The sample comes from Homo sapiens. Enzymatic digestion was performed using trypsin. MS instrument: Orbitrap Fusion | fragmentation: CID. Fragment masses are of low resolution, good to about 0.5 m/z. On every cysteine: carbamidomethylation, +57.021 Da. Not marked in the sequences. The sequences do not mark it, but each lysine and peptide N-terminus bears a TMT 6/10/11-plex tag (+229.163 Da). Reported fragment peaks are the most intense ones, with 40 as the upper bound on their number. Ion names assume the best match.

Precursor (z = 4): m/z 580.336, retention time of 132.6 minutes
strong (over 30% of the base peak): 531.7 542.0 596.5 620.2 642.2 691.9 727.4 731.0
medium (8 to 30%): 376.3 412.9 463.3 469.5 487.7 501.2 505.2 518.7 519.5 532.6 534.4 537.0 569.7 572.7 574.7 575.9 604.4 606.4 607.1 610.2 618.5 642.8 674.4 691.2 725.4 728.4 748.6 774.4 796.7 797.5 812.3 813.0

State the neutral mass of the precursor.
Using (m/z − 1.00728) × 4, the mass is 2317.315 Da.

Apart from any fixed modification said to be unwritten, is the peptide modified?
No modification to report.

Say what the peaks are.
376.3 y1 | 604.4 y3 | 606.4 y8++ | 642.2 y9++ | 691.9 y10++ | 796.7 y12++ | 531.7 y12+++ | 501.2 b3 | 727.4 b5 | 731.0 b12-H2O++ | 728.4 b5 iso1

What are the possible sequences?
LASPEPLVAFSHHVLDK [99%]

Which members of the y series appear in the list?
y1, y3, y8, y9, y10 and y12.